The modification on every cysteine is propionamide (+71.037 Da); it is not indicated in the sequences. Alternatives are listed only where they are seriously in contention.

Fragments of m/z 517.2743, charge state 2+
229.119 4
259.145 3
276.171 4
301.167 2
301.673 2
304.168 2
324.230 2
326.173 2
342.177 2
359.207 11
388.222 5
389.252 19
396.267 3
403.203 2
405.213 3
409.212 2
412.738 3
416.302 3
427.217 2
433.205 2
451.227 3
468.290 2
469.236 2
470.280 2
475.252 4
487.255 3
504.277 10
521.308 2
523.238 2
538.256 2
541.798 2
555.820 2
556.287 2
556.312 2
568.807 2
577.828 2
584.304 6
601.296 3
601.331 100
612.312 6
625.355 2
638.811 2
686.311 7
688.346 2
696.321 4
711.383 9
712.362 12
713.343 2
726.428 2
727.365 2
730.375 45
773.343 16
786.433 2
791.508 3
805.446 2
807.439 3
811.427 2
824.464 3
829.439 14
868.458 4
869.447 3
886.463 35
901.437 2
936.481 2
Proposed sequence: FGVEPDLTR
Reliability: 0.99
Modifications: none
Error: +9.7 ppm
Share of listed intensity explained: 68%
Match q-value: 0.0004
Measured neutral mass: 1032.534 Da
Order not shown by the fragments: T8-R9
Fragment matches: 601.331 y5 | 730.375 y6 | 886.463 y8 | 389.252 y3 | 829.439 y7 | 712.362 y6-H2O | 504.277 y4 | 584.304 y5-NH3 | 276.171 y2 | 868.458 y8-H2O | 229.119 VE internal | 869.447 y8-NH3 | 405.213 a4 | 487.255 y4-NH3 | 259.145 y2-NH3 | 304.168 b3 | 326.173 VEP internal | 713.343 y6-NH3 | 301.167 y5++ | 433.205 b4 | 427.217 PDLT internal | 811.427 y7-H2O

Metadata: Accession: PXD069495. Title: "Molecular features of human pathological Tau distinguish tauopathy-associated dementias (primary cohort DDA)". Source organism: Homo sapiens. Recorded for this sample: material: cerebral cortex; clinical group: Alzheimer disease; extract: sarkosyl-insoluble fraction. The enzyme used for digestion was trypsin. Which instrument? timsTOF Pro.